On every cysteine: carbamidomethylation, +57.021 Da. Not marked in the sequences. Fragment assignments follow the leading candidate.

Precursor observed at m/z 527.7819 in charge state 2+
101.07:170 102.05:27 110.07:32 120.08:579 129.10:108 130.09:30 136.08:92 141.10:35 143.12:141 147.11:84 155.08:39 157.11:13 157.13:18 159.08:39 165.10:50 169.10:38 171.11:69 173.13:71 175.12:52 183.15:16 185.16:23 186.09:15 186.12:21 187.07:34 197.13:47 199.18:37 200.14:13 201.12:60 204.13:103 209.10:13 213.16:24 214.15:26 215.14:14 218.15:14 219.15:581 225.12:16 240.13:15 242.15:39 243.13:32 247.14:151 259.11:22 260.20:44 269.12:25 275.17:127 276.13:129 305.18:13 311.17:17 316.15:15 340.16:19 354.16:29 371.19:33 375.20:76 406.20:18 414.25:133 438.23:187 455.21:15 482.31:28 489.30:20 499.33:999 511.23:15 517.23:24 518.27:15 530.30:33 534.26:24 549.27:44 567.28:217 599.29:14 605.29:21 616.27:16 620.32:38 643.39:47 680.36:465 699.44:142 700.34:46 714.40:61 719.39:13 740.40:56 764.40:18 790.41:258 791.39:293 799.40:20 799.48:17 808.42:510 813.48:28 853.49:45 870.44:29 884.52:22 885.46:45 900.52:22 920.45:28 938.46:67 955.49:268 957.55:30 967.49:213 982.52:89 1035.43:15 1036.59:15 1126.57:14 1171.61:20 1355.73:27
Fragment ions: 147.11 (y1 +K); 204.13 (y2 +G); 275.17 (y3 +A); 438.23 (y4 +Y); 567.28 (y5 +E); 680.36 (y6 +I); 808.42 (y7 +Q); 955.49 (y8 +F); 247.14 (b2 +VF); 375.20 (b3 +Q); 129.10 (y1-H2O); 130.09 (y1-NH3); 186.12 (y2-H2O); 549.27 (y5-H2O); 790.41 (y7-H2O); 791.39 (y7-NH3); 938.46 (y8-NH3); 219.15 (a2); 214.15 (QI-CO internal); 215.14 (IE-CO internal); 225.12 (IE-H2O internal); 242.15 (QI internal); 243.13 (IE internal); 276.13 (FQ internal); 371.19 (QIE internal); 406.20 (IEY internal); 534.26 (QIEY internal); 101.07 (imm Q); 102.05 (imm E); 120.08 (imm F); 136.08 (imm Y)
ID: VFQIEYAGK 99%
Intensity explained: 58%
Bond coverage: 8 of 8
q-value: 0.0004
Observed mass: 1053.549 Da

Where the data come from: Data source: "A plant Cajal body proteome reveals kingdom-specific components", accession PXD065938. This sample is of Nicotiana benthamiana origin. Recorded for this sample: material: leaf nuclear fractions and isolated Cajal bodies; extract: fluorescence-activated sorted nuclei and particles, crosslink reversed; method: label-free, Orbitrap Exploris 480, top20 HCD; pooled peak list. The sample was digested using trypsin. The peak lists were processed by MaxQuant, which moves fragments of known charge to their 1+ m/z.